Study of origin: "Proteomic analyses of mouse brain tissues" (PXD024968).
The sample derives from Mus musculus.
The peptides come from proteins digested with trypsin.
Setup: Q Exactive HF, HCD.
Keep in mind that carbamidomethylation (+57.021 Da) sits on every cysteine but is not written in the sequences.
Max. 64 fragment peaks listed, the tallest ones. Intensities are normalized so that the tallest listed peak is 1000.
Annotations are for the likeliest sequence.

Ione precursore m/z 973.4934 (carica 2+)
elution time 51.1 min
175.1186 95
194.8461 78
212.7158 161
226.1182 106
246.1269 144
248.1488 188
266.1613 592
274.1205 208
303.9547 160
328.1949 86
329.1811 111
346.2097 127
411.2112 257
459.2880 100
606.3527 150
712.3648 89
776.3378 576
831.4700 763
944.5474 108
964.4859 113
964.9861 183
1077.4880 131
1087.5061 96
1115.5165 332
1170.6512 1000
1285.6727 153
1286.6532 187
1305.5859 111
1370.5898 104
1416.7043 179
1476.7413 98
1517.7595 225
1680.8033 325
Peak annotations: y3 at 346.21; y4 at 459.29; y5 at 606.35; y7 at 831.47; y8 at 944.55; y10 at 1170.65; y11 at 1285.67; y12 at 1416.70; y13 at 1517.76; y14 at 1680.80; b2 at 266.16; b6 at 776.34; b9 at 1115.52; y3-H2O at 328.19; y3-NH3 at 329.18; b2-H2O at 248.15; b3-H2O at 411.21; precursor-H2O 2+ at 964.49; precursor-NH3 2+ at 964.99; internal-PQ at 226.12; internal-PELPQF at 712.36
Top hit: HKYTMDPELPQFIQAK - almost certain
PTMs: none | Molecular formula: C89H136N22O25S | Calculated monoisotopic mass: 1944.9768 Da | Precursor error: -2.3 ppm | Explained intensity: 79% | Cleavages seen: 10 of 15 | Observed mass: 1944.972 Da | Stretches of unproven order: H1-K2, P7-E8, P10-Q11, Q14-K16